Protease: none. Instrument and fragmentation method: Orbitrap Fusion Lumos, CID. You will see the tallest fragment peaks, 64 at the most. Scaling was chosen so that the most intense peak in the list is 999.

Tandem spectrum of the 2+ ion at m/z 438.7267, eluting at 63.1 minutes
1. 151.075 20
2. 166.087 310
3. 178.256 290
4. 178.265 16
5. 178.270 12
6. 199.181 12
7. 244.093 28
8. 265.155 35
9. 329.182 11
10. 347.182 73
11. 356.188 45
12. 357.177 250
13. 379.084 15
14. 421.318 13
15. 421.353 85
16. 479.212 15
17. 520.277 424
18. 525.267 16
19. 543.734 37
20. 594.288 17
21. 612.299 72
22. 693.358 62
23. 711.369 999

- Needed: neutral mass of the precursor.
  Using (m/z − 1.00728) × 2, the mass is 875.439 Da.

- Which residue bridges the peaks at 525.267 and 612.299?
  Difference 87.032, in line with serine (S) (residue mass 87.032).

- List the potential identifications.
  NEIPASVF - 99%

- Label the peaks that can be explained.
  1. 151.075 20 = n/a
2. 166.087 310 = y1
3. 178.256 290 = n/a
4. 178.265 16 = n/a
5. 178.270 12 = n/a
6. 199.181 12 = n/a
7. 244.093 28 = b2
8. 265.155 35 = y2
9. 329.182 11 = a3
10. 347.182 73 = n/a
11. 356.188 45 = n/a
12. 357.177 250 = b3
13. 379.084 15 = n/a
14. 421.318 13 = n/a
15. 421.353 85 = n/a
16. 479.212 15 = n/a
17. 520.277 424 = y5
18. 525.267 16 = b5
19. 543.734 37 = n/a
20. 594.288 17 = b6-H2O
21. 612.299 72 = b6
22. 693.358 62 = b7-H2O
23. 711.369 999 = b7